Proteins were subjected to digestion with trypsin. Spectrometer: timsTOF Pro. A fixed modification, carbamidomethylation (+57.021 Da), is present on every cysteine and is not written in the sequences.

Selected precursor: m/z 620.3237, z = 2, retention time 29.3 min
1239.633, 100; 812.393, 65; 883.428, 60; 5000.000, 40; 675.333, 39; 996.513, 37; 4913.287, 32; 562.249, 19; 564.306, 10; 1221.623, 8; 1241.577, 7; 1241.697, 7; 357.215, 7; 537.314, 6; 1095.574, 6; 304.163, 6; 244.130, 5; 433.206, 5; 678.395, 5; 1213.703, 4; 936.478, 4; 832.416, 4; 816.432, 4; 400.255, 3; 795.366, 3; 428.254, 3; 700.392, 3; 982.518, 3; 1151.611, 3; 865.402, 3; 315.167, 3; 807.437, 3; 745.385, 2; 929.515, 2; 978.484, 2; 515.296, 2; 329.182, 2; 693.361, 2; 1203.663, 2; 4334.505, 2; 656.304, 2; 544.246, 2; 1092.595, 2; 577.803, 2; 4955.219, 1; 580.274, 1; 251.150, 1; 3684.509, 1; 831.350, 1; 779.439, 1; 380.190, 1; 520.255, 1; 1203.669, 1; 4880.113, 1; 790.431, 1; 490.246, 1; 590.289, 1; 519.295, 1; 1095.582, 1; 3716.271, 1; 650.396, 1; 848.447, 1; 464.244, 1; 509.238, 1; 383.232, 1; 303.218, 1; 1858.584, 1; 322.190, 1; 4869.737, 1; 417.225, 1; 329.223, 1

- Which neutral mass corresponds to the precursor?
  1238.633 Da, calculated as (m/z − 1.00728) × 2.

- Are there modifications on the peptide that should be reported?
  Negative.

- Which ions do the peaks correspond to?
  304.163 = y2 +ER; 433.206 = y3 +E; 562.249 = y4 +E; 675.333 = y5 +L; 812.393 = y6 +H; 883.428 = y7 +A; 996.513 = y8 +L; 1095.582 = y9 +V; 244.130 = b3 +SGV; 357.215 = b4 +L; 428.254 = b5 +A; 678.395 = b7 +HL; 807.437 = b8 +E; 936.478 = b9 +E; 795.366 = y6-NH3; 490.246 = y8-NH3²⁺; 400.255 = a5; 650.396 = a7; 779.439 = a8; 1239.633 = precursor; 251.150 = int(HL); 322.190 = int(LAH); 509.238 = int(HLEE)

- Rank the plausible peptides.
  SGVLAHLEEER (0.99)

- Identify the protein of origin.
  Uncharacterized protein (EDS130_LOCUS3922, A0A813RDQ2, Adineta ricciae), residues 802 to 812 (not unique: other genes encoding it, 9).

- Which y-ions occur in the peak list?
  y2, y3, y4, y5, y6, y7, y8 and y9.